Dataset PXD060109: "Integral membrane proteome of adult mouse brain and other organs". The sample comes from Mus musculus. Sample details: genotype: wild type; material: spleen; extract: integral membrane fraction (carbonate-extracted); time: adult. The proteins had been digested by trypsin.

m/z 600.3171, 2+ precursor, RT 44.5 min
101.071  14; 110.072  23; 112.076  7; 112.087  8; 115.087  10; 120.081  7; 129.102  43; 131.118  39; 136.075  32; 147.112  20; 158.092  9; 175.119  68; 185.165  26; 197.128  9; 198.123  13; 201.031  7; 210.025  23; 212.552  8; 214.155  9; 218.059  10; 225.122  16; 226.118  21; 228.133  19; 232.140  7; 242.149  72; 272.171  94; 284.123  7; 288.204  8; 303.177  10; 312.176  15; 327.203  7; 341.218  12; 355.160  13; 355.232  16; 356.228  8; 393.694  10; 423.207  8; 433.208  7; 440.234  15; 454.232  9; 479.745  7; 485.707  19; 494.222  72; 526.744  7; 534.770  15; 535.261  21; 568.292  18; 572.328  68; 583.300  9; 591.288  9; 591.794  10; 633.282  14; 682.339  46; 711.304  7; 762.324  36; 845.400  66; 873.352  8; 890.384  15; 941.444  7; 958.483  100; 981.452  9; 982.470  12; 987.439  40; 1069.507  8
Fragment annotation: 175.12: y1, 312.18: y2, 440.23: y3, 568.29: y4, 682.34: y5, 845.40: y6, 423.21: y6^2, 958.48: y7, 479.75: y7^2, 242.15: b2, 355.23: b3, 158.09: y1-NH3, 941.44: y7-NH3, 1069.51: y8-NH3, 535.26: y8-NH3^2, 225.12: b2-NH3, 214.16: a2, 591.79: p-NH3^2, 101.07: imm(Q), 110.07: imm(H), 112.09: imm(R-NH3), 136.08: imm(Y)
Possible peptides:
* LQLYNQQHR, 0.99
PTMs: none
Formula: C52H82N18O15
Theoretical neutral mass: 1198.6207 Da
Observed mass: 1198.620 Da